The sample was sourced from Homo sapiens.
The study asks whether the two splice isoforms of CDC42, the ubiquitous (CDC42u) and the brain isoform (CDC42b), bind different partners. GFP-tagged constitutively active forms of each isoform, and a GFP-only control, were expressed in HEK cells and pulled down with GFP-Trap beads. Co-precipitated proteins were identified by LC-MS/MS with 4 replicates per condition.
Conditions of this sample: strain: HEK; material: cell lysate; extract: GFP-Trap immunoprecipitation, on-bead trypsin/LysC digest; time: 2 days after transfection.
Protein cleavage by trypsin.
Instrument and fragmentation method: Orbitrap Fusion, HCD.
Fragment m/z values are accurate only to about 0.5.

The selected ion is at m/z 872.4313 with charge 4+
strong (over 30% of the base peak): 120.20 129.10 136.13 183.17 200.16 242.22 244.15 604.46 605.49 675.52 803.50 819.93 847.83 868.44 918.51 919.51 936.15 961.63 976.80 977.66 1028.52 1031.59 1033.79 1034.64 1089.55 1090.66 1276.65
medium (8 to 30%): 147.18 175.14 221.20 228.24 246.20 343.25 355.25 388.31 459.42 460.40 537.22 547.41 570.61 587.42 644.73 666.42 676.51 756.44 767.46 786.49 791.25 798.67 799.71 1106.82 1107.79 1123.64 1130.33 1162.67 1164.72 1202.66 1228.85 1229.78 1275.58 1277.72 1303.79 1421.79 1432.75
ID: ERIVEEANKAFEYNMQIFNELDQAGSTLAR (confidence 99%)
Chemical formula: C151H236N42O51S
Theoretical neutral mass: 3485.6885 Da
Error: +2.2 ppm
Intensity explained: 43%
Backbone bonds with an ion: 13 of 29
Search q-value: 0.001
Protein match: Heme oxygenase 2 (HMOX2, P30519)
Species: Homo sapiens
Precursor neutral mass: 3485.696 Da
Order taken from the database: E1-I3, V4-E6, A7-F11, E12-Q16, F18-E20, S26-L28
Interpreted peaks: y1 = 175.14; y2 = 246.20; y5 = 547.41; y6 = 604.46; y7 = 675.52; y8 = 803.50; y9 = 918.51; y10 = 1031.59; y13 = 1421.79; b3++ = 200.16; b6 = 756.44; b11++ = 644.73; b16++ = 976.80; b17++ = 1033.79; b20++ = 1228.85; y2-H2O = 228.24; y6-NH3 = 587.42; y8-NH3 = 786.49; b10-NH3 = 1123.64; F immonium = 120.20; Y immonium = 136.13; y6 M+1 = 605.49; y7 M+1 = 676.51; y9 M+1 = 919.51